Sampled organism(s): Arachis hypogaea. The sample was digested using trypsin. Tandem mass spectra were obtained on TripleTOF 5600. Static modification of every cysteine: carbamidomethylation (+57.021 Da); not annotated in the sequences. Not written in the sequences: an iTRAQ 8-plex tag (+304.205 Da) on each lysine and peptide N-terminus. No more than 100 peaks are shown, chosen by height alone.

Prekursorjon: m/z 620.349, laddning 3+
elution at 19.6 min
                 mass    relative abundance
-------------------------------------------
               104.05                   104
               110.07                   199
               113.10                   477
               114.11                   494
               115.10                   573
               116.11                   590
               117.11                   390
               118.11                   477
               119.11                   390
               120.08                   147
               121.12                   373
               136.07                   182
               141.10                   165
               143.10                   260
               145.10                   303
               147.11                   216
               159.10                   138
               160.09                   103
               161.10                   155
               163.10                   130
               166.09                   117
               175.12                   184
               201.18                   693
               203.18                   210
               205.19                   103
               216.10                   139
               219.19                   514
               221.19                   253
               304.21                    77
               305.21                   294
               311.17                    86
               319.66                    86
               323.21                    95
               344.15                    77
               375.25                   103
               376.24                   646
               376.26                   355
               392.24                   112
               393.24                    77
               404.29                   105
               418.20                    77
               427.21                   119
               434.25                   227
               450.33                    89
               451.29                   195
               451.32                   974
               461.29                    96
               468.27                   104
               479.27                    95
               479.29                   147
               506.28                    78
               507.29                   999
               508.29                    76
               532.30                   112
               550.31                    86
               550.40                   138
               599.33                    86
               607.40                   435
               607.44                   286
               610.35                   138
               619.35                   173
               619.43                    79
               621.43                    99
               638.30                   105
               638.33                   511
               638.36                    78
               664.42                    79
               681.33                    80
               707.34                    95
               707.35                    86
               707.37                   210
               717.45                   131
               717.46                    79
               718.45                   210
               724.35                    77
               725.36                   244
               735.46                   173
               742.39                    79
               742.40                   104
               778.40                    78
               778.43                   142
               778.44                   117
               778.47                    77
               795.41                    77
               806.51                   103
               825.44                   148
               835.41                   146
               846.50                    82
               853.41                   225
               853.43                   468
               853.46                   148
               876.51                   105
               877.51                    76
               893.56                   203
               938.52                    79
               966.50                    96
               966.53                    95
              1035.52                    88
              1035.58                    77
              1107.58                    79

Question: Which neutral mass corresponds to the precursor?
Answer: It is 1858.025 Da, since (m/z − 1.00728) × 3 gives that value.

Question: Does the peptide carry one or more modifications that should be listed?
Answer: No modification to report.

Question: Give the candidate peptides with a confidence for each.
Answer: AMMSQLSAQGVK (prob. 99%)

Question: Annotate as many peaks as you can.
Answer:
113.10	reporter
114.11	reporter
115.10	reporter
116.11	reporter
117.11	reporter
118.11	reporter
119.11	reporter
121.12	reporter
304.21	y3++
451.32	y1
479.29	a2
507.29	b2
508.29	b2 13C
607.40	y3
638.33	b3
707.35	b4-H2O
718.45	y4-NH3
725.36	b4
735.46	y4
742.40	y11++
806.51	y5
835.41	b5-H2O
853.43	b5
876.51	y6-NH3
877.51	y6-NH3 13C
966.50	b6
1035.52	b7-H2O

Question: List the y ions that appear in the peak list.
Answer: y1, y3, y4, y5 and y11.

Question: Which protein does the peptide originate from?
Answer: TOG domain-containing protein (Ahy_A06g027591, A0A445CP60), residues 1479 to 1490; the same sequence is also encoded elsewhere (other genes: 1).